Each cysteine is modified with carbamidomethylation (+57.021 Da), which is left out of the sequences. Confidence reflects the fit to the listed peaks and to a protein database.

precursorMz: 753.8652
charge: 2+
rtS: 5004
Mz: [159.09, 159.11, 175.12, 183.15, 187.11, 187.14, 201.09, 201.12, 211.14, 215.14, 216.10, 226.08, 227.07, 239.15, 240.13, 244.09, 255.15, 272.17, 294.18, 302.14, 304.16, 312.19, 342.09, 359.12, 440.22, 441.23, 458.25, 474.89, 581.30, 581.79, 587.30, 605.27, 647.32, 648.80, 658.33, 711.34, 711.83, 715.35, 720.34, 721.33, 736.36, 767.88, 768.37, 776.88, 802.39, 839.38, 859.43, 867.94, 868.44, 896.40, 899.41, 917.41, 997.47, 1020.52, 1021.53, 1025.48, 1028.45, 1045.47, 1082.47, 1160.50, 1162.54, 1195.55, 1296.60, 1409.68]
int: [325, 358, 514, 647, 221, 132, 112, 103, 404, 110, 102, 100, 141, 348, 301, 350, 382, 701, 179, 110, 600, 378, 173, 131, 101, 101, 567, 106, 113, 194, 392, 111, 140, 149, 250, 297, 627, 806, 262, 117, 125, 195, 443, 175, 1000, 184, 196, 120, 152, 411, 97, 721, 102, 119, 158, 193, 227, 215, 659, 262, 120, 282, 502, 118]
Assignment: PLTLGEGPHWDER - 0.90
Modifications: none
Elemental formula: C67H99N19O21
Theoretical neutral mass: 1505.7263 Da
Intensity explained: 33%
Bond coverage: 9 of 12
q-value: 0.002
Peptide ends: one end was not made by the enzyme
Order not fixed by the main ion series: G5-E6, P8-H9, W10-D11
What each peak is: 1082.47 is y_9+ | 183.15 is a_2+ | 304.16 is y_2+ | 175.12 is y_1+ | 1296.60 is y_11+ | 896.40 is y_7+ | 211.14 is b_2+ | 312.19 is b_3+ | 244.09 is int(GEG) | 159.09 is W immonium | 1195.55 is y_10+ | 839.38 is y_6+ | 294.18 is b_3-H2O+ | 648.80 is y_11++ | 1409.68 is y_12+ | 605.27 is y_4+ | 226.08 is int(GEG-H2O)

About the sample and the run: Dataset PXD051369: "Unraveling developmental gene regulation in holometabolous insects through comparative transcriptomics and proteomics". The sample material stems from Bombyx mori. Sample details: material: whole animal; time: egg, freshly laid (white); stage: egg. Protease for the digest: trypsin. The peptide ions were fragmented by HCD; the mass spectrometer was Orbitrap Exploris 480.